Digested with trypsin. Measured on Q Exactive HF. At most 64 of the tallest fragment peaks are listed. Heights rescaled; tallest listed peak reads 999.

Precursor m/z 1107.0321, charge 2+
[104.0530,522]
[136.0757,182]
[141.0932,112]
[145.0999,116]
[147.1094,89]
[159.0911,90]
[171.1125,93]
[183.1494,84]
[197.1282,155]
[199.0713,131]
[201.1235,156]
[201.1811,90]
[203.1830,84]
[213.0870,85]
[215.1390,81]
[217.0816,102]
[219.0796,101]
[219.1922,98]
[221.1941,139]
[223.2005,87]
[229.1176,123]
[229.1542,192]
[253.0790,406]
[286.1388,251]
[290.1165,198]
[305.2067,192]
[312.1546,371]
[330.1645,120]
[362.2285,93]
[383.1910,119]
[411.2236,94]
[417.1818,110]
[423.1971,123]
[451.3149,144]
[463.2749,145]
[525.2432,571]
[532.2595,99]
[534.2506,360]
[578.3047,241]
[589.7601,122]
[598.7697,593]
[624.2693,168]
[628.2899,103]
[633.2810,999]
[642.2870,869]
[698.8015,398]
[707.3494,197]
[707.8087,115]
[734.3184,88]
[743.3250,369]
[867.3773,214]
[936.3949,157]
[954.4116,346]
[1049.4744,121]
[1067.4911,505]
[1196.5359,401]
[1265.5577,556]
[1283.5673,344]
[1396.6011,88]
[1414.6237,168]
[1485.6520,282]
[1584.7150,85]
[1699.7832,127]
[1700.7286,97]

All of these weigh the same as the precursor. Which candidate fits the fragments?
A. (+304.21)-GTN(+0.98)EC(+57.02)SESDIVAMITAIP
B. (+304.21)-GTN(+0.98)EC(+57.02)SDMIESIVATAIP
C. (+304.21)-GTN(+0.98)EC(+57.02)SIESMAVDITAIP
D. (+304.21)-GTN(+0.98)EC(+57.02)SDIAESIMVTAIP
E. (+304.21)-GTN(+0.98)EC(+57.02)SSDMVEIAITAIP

C = (+304.21)-GTN(+0.98)EC(+57.02)SIESMAVDITAIP.

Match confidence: confident, 99%
Peaks accounted for: 229.1542 is y2 | 362.2285 is b1 | 463.2749 is b2 | 578.3047 is b3 | 707.3494 is b4 | 867.3773 is b5 | 954.4116 is b6 | 1067.4911 is b7 | 1196.5359 is b8 | 1283.5673 is b9 | 1414.6237 is b10 | 1485.6520 is b11 | 1584.7150 is b12 | 936.3949 is b6-H2O | 1049.4744 is b7-H2O | 1265.5577 is b9-H2O | 1396.6011 is b10-H2O | 286.1388 is int(AVD) | 290.1165 is int(SMA) | 312.1546 is int(SIE-H2O) | 330.1645 is int(SIE) | 417.1818 is int(MAVD) | 104.0530 is M immonium